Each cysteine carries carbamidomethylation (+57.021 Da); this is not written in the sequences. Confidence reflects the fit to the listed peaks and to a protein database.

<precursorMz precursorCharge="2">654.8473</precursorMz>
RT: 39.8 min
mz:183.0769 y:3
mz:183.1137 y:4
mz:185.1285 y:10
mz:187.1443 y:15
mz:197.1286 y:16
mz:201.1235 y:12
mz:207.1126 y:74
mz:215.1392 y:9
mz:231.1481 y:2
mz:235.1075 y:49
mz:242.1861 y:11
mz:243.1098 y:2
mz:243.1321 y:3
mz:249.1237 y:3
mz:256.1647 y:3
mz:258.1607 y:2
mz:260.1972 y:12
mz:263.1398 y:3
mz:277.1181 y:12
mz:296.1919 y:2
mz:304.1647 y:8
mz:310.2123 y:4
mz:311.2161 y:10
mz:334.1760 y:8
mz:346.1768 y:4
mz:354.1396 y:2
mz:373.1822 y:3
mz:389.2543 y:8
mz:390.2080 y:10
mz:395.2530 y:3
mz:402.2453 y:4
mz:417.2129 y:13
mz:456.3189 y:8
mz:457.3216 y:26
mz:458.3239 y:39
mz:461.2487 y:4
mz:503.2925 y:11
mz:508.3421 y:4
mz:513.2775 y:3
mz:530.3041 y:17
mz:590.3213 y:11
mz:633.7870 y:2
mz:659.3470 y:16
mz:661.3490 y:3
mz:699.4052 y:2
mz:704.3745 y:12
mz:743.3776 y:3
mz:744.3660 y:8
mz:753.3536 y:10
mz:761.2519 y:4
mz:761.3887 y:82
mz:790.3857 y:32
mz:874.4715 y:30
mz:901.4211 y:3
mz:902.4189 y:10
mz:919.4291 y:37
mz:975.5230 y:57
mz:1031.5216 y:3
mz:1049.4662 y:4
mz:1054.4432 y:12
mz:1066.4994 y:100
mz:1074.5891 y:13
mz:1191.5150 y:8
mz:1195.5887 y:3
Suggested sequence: AYVTIGNSIGSAR
Probability: 99%
Molecular formula: C56H93N17O19 | Calculated mass: 1307.6834 Da | Precursor error: -2.5 ppm | Share of listed intensity explained: 49% | Backbone bonds with an ion: 8 of 12 | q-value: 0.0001 | Protein's organism: Leishmania mexicana | Precursor neutral mass: 1307.680 Da
Annotated peaks:
761.3887  y8
207.1126  a2
975.5230  y10
235.1075  b2
874.4715  y9
197.1286  int. TI-H2O
187.1443  int. TI-CO
417.2129  b4-H2O
1074.5891  y11
201.1235  int. VT
704.3745  y7
503.2925  y5
590.3213  y6
390.2080  y4
215.1392  int. TI
744.3660  y8-NH3
334.1760  b3
183.1137  int. VT-H2O
373.1822  y4-NH3
743.3776  y8-H2O
263.1398  int. YV

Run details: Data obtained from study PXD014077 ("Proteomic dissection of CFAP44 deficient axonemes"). The sample derives from Leishmania mexicana MHOM/GT/2001/U1103. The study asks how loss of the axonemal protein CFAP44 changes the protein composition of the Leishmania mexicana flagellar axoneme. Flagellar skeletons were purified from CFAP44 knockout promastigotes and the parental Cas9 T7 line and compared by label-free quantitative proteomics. Sample conditions: strain: MHOM/GT/2001/U1103 Cas9 T7; material: flagellar skeletons (axonemes) of promastigotes; genotype: parental (Cas9 T7); extract: detergent- and salt-insoluble flagellar skeleton fraction. Protein cleavage by trypsin. Precursors were fragmented using HCD; instrument: Q Exactive.